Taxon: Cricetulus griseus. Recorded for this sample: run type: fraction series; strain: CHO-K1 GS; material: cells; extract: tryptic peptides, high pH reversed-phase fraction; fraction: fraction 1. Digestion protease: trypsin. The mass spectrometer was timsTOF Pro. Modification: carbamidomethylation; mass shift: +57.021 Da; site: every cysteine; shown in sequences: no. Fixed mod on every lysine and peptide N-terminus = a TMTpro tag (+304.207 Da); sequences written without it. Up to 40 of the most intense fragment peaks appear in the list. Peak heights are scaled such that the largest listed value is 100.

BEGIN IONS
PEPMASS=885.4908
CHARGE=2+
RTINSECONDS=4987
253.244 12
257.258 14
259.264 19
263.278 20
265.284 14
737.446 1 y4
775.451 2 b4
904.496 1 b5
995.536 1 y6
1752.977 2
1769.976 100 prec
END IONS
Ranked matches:
1. EELVEESQAK 0.90
Modifications: only the fixed ones; Molecular formula: C64[13C]14H130N14[15N]4O27; Calculated mass: 1768.9704 Da; Error: -1.9 ppm; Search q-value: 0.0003; From protein: Pseudouridine-5'-phosphatase (Pudp, G3HJM4); Position in protein: 73-82